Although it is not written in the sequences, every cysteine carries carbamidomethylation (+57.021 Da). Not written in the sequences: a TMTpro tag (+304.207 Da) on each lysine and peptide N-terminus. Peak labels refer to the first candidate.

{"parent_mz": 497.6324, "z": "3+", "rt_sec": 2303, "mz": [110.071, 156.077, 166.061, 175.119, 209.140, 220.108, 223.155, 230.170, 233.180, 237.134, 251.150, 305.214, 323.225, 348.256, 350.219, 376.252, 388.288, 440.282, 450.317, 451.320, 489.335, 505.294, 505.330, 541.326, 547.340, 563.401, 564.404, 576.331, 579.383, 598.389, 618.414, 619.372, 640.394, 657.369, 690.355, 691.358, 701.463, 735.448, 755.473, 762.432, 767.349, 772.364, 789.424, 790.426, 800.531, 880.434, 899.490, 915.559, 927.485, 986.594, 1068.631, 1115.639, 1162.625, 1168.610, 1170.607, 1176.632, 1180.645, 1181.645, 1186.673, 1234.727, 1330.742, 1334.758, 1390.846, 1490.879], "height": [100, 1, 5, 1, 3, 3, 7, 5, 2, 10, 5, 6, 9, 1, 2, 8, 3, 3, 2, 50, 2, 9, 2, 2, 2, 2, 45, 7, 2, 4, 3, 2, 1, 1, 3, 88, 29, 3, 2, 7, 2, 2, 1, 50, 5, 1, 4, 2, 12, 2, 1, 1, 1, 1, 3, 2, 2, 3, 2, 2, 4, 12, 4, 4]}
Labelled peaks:
110.07: imm H
209.14: VH-CO internal
223.16: HI-CO internal
237.13: VH internal
251.15: HI internal
305.21: cleaved tag
348.26: a1
350.22: VHI internal
376.25: b1
451.32: y1
505.29: b2
564.40: y2
576.33: b3
691.36: b4
701.46: y3
762.43: a5
790.43: b5
800.53: y4
899.49: a6
915.56: y5
927.49: b6
986.59: y6
1115.64: y7
1490.88: p
Leading candidate: AEADVHIK (99%)
Modifications: only the fixed ones
Explained intensity: 81%
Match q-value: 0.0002
From protein: Microtubule-associated protein 1B (Map1b, P15205)
Protein's organism: Rattus norvegicus

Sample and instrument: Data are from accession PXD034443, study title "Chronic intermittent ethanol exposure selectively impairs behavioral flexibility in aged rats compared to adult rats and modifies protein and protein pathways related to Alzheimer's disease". Taxonomy: Rattus norvegicus. Conditions of this sample: material: hippocampus; time: young adult (8 weeks old at start); tmt mix: ethanol gavage and water gavage rats; fraction: 21. enzyme=trypsin. Instrument for these spectra: Q Exactive HF.